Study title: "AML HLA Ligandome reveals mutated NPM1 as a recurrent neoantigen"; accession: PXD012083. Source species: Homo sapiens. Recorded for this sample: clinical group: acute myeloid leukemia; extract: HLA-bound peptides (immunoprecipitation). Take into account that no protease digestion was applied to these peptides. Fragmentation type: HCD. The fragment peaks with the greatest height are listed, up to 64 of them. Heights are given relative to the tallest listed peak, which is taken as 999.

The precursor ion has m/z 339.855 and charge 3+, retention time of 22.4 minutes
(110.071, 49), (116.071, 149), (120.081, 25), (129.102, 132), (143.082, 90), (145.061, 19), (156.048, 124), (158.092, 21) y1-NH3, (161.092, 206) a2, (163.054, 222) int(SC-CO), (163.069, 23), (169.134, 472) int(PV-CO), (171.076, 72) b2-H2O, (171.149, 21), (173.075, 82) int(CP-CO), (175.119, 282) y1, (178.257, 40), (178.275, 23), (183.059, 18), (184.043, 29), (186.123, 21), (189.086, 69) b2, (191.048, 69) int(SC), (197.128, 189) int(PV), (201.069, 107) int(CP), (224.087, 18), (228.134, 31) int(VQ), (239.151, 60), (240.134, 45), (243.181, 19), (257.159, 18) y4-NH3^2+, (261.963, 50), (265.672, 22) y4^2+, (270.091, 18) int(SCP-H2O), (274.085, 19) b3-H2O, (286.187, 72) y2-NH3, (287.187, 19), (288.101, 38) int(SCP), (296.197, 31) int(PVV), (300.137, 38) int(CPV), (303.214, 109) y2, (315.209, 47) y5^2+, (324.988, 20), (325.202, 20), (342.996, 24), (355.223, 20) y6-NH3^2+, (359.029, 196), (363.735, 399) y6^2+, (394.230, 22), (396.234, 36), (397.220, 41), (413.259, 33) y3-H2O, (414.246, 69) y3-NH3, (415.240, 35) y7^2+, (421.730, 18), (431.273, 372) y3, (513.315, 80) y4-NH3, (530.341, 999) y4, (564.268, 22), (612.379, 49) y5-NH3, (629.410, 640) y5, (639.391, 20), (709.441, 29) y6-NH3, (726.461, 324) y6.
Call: TSCPVVQKR
ID confidence: confident
Share of listed intensity explained: 79%
Bond coverage: 7 of 8
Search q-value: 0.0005
Protein: Nucleolar protein 11 (NOL11, Q9H8H0)
Residues: 576-584
Taxon: Homo sapiens
Stretches of unproven order: T1-S2